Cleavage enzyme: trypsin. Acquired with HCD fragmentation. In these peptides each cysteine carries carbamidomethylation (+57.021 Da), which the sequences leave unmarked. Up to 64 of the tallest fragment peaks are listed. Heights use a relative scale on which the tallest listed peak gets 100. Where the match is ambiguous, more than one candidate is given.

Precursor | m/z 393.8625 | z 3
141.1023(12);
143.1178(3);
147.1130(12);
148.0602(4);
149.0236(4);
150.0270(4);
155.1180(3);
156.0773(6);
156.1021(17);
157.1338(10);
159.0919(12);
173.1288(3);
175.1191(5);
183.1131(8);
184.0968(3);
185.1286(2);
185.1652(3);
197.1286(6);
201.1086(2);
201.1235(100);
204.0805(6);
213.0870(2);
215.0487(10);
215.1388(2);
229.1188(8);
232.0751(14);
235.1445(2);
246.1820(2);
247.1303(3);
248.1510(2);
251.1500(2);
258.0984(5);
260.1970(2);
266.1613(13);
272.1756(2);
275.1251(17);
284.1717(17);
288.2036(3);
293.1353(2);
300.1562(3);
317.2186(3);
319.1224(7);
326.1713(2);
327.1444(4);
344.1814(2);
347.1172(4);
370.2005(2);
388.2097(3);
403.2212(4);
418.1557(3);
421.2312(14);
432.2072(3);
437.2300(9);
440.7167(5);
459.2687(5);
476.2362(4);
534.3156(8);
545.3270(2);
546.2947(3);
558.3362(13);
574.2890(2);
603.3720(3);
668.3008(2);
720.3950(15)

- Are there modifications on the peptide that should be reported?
  Modifications to report: none.

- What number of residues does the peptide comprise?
  9 residues in total.

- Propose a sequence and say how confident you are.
  DIACWIHHK
ID confidence: confident, 99%
Not ruled out: n/a

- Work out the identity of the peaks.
  y1 147.1130, int. IA-CO 157.1338, Imm-W 159.0919, int. IA 185.1286, a2 201.1235, int. AC-CO 204.0805, b2 229.1188, int. AC 232.0751, int. HH-CO 247.1303, int. IH 251.1500, y2-H2O 266.1613, int. HH 275.1251, y2 284.1717, b3 300.1562, int. CW-CO 319.1224, int. CW 347.1172, int. IHH 388.2097, y3-H2O 403.2212, int. ACW 418.1557, y3 421.2312, y6-NH3^2+ 432.2072, int. WIH 437.2300, y6^2+ 440.7167, y7^2+ 476.2362, y4 534.3156, int. WIHH 574.2890, y5 720.3950

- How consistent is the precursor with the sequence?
  From the calculated m/z, 393.8624, an error of +0.1 ppm follows.

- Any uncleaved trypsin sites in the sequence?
  Zero missed sites.